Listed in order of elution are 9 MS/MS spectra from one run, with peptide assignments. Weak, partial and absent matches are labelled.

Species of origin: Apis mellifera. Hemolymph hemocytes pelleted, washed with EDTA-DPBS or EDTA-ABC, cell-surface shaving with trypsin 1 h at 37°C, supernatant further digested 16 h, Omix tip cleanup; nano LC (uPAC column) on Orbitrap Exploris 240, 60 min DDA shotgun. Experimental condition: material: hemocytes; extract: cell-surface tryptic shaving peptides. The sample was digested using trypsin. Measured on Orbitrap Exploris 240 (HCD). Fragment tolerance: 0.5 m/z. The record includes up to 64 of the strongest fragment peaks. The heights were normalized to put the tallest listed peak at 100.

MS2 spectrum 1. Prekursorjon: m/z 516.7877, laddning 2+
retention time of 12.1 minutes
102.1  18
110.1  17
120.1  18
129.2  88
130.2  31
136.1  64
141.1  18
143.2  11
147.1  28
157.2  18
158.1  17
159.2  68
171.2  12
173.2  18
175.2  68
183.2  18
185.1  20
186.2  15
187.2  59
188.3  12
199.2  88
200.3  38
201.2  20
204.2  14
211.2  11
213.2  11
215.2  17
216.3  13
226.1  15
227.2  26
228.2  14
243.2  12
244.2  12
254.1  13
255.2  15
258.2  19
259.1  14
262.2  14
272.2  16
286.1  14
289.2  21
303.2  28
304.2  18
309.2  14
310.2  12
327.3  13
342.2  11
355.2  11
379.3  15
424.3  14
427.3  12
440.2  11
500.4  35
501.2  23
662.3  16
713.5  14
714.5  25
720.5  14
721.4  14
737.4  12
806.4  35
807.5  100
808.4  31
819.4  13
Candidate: unidentified

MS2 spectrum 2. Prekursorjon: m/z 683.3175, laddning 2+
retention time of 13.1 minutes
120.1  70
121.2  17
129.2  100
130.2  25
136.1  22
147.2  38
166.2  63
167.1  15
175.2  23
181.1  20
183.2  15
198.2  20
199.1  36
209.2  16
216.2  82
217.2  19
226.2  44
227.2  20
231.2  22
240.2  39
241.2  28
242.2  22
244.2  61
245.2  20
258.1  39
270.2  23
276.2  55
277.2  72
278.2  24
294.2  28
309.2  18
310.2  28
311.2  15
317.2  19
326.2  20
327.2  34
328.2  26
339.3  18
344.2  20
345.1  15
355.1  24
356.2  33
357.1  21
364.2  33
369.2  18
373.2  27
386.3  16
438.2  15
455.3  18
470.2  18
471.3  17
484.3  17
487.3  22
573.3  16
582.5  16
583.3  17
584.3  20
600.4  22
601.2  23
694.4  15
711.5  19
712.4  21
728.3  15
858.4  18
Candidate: DKENLQEQSQF
Match confidence: 99%
Stretches of unproven order: D1-K2, E7-S9
Peak identities: 120.1 is F immonium, 166.2 is y1, 216.2 is a2, 226.2 is b2-H2O, 244.2 is b2, 276.2 is y2-H2O, 294.2 is y2, 355.1 is b3-H2O, 356.2 is b3-NH3, 373.2 is b3, 470.2 is b4-NH3, 487.3 is b4, 583.3 is b5-NH3, 600.4 is b5, 711.5 is b6-NH3, 728.3 is b6

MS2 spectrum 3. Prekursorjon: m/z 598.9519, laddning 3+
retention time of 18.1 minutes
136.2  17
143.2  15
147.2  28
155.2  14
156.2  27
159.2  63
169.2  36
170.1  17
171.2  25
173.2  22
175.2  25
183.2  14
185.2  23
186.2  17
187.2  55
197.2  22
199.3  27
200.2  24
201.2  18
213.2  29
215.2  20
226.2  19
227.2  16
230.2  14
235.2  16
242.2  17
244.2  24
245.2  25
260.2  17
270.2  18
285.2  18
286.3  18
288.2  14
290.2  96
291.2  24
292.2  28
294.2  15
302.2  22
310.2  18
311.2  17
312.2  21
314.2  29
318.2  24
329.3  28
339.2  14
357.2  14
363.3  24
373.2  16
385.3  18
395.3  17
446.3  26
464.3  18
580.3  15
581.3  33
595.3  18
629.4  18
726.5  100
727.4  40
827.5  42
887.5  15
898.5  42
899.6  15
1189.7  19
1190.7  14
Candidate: MWDATPGHATPGAATPGR via the M+1 peak
Match confidence: 99%
Source protein: Splicing factor 3B subunit 1 isoform X1 (551331, A0A7M7R997) | Stretches of unproven order: M1-W2, D3-T5, P6-H8, G12-T15, P16-G17
Peak identities: 159.2 is W immonium, 175.2 is y1, 215.2 is y2-NH3, 290.2 is a2, 312.2 is y3-NH3, 318.2 is b2, 329.3 is y3, 595.3 is y13++, 629.4 is y7, 726.5 is y8, 727.4 is y8 isotope, 827.5 is y9, 898.5 is y10, 899.6 is y10 isotope, 1189.7 is y13, 1190.7 is y13 isotope

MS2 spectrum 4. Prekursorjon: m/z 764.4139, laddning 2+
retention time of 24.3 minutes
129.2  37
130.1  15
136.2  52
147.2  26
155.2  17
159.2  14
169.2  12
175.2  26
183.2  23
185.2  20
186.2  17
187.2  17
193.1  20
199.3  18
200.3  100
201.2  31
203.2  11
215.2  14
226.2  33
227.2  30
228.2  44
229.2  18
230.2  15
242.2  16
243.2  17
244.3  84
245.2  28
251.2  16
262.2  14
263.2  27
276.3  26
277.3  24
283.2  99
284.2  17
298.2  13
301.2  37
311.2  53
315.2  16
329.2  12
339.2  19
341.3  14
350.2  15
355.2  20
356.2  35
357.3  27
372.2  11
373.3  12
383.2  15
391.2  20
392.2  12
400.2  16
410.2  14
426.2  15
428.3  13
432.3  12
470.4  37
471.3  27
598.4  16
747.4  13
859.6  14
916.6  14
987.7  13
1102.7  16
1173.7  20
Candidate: NLQADAGIFKPEPK
Match confidence: 99%
Stretches of unproven order: N1-L2, A4-F9
Peak identities: 129.2 is y1-H2O, 147.2 is y1, 200.3 is a2, 226.2 is y2-H2O, 228.2 is b2, 244.3 is y2, 339.2 is b3-NH3, 356.2 is b3, 373.3 is y3, 410.2 is b4-NH3, 470.4 is y4, 598.4 is y5

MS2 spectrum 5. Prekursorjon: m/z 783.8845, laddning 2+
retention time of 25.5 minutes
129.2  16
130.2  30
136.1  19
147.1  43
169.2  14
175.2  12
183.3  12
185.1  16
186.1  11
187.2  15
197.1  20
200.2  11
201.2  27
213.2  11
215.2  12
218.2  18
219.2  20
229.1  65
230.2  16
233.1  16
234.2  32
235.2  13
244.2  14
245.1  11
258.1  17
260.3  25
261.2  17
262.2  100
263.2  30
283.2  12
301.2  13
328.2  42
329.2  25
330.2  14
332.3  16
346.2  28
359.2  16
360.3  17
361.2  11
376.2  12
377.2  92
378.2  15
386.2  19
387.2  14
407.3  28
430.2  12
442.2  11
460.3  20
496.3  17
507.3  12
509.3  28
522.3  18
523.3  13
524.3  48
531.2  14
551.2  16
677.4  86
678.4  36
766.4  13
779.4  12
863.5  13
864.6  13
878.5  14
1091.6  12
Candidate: LDVFNNGEPAYQAK via the M+1 peak
Match confidence: 99%
Source protein: Integrin alpha-8-like (LOC107964400, A0A7M7L551) | Stretches of unproven order: L1-D2, G7-E8, P9-A10
Peak identities: 129.2 is y1-H2O, 130.2 is y1-NH3, 136.1 is Y immonium, 147.1 is y1, 200.2 is y2-H2O, 201.2 is a2 or y2-NH3, 218.2 is y2, 229.1 is b2, 328.2 is b3, 346.2 is y3, 509.3 is y4, 677.4 is y6, 678.4 is y6 isotope, 863.5 is y8, 1091.6 is y10

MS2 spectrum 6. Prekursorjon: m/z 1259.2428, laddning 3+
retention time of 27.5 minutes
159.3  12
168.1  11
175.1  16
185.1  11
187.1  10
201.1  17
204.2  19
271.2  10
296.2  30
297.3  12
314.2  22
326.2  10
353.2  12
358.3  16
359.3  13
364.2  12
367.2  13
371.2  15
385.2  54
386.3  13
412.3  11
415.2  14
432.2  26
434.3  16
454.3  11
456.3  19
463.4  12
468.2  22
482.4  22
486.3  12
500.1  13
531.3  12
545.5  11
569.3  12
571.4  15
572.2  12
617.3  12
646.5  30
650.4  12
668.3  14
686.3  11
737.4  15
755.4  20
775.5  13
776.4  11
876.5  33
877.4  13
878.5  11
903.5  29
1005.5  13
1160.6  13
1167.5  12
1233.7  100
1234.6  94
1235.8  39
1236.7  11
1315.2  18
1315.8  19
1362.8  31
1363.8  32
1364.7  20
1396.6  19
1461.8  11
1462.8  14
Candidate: DAPSEATTVSSVPAHQSSQSQSEVEPMETETIQER via the M+3 peak
Match confidence: 70%
Could also be: DAPSEATTVSSVPAHQ[Deamidated]SSQSQSEVEPMETETIQER via the M+2 peak - 10%; DAPSEATTVSSVPAHQSSQ[Deamidated]SQSEVEPMETETIQER via the M+2 peak - 5%
Source protein: Large proline-rich protein BAG6 (LOC408889, A0A7M7L5F7)
Peak identities (top candidate): 159.3 is a2, 175.1 is y1, 187.1 is b2, 353.2 is b4-H2O, 371.2 is b4, 415.2 is y3-NH3, 432.2 is y3, 482.4 is b5-H2O, 500.1 is b5, 545.5 is y4, 571.4 is b6, 646.5 is y5, 755.4 is b8-H2O, 775.5 is y6, 876.5 is y7, 877.4 is y7 isotope, 903.5 is y15++, 1005.5 is y8, 1233.7 is y10, 1234.6 is y10 isotope, 1362.8 is y11, 1363.8 is y24++, 1461.8 is y12

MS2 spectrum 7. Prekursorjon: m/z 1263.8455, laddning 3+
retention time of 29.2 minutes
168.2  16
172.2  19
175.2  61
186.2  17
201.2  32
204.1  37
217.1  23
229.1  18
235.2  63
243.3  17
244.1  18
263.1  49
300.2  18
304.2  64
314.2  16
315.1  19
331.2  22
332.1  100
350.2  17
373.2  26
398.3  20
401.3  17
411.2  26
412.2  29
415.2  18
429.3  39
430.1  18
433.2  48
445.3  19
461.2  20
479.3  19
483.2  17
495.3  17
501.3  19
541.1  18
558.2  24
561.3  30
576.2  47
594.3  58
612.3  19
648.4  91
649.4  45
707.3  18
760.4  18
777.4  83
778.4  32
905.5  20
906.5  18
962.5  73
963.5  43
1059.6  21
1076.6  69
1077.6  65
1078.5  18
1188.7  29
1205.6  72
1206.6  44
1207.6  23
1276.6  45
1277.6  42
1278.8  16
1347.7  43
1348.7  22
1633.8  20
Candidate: DFSEDIADQNFEQNGEAENGGGDAAENGQESQEER via the M+3 peak
Match confidence: 90%
Source protein: RNA-binding protein squid isoform X1 (LOC408936, A0A7M7R4Y7) | Stretches of unproven order: D1-F2, A7-E12, Q13-N19, G20-D23
Peak identities: 175.2 is y1, 217.1 is y3++, 235.2 is a2, 263.1 is b2, 304.2 is y2, 332.1 is b3-H2O, 350.2 is b3, 415.2 is y3-H2O, 433.2 is y3, 461.2 is b4-H2O, 479.3 is b4, 561.3 is y4, 594.3 is b5, 648.4 is y5, 649.4 is y5 isotope, 707.3 is b6, 777.4 is y6, 905.5 is y7, 962.5 is y8, 963.5 is y8 isotope, 1076.6 is y9, 1188.7 is y23++, 1205.6 is y10, 1206.6 is y10 isotope, 1276.6 is y11, 1277.6 is y11 isotope, 1347.7 is y12, 1348.7 is y12 isotope, 1633.8 is y16

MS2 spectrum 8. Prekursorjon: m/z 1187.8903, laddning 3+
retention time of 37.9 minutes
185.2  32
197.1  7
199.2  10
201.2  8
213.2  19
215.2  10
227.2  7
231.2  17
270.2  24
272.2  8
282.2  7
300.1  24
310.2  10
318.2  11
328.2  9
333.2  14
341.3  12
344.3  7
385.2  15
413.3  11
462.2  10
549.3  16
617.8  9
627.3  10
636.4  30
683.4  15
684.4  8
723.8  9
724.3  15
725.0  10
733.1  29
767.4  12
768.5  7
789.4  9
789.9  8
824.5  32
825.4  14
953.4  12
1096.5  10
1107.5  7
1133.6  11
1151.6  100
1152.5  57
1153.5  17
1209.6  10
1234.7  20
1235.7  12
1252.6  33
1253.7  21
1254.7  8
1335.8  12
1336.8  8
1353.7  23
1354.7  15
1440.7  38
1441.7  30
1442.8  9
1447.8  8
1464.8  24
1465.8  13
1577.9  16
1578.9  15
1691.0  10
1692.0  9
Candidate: VLGVDDQQHNQTEIITESISTTPTEGMSSEGEK via the M+1 peak
Match confidence: 95%
Source protein: Nucleoprotein TPR (LOC412508, A0A7M7GU02) | Stretches of unproven order: V1-L2, V4-Q11, T16-I19, P23-T24, G31-K33
Peak identities: 185.2 is a2, 213.2 is b2, 270.2 is b3, 333.2 is y3, 462.2 is y4, 549.3 is y5, 636.4 is y6, 733.1 is b13++, 767.4 is y7, 768.5 is y7 isotope, 789.4 is b14++, 824.5 is y8, 825.4 is y8 isotope, 953.4 is y9, 1133.6 is y11-H2O, 1151.6 is y11, 1152.5 is y11 isotope, 1234.7 is b11, 1235.7 is b11 isotope, 1252.6 is y12, 1253.7 is y12 isotope, 1335.8 is b12, 1336.8 is b12 isotope, 1353.7 is y13, 1354.7 is y13 isotope, 1440.7 is y14, 1441.7 is y14 isotope, 1447.8 is b13-NH3, 1464.8 is b13, 1465.8 is b13 isotope, 1577.9 is b14, 1578.9 is b14 isotope, 1691.0 is b15, 1692.0 is b15 isotope

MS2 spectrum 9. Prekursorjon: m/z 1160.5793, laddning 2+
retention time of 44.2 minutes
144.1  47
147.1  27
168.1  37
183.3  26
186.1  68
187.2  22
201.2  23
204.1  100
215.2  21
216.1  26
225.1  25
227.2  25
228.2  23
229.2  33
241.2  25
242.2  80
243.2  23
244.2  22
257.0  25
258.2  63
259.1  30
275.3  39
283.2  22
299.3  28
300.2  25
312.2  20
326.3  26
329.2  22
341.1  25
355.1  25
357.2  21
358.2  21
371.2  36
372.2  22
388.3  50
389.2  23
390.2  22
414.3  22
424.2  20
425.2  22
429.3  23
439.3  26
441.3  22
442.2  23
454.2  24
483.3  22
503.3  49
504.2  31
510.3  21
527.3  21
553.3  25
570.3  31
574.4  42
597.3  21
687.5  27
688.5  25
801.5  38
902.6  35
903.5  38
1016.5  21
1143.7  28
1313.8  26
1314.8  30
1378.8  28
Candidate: LQEENNTLSM[Oxidation]QLTNLADLQK via the M+1 peak
Match confidence: 98%
Source protein: Kinectin isoform X1 (LOC409414, A0A7M7L2R2) | Stretches of unproven order: L1-Q2, E4-M10, Q11-L12
Peak identities: 147.1 is y1, 225.1 is b2-NH3, 242.2 is b2, 258.2 is y2-NH3, 275.3 is y2, 371.2 is b3, 388.3 is y3, 483.3 is b4-NH3, 503.3 is y4, 574.4 is y5, 597.3 is b5-NH3, 687.5 is y6, 801.5 is y7, 902.6 is y8, 1143.7 is y10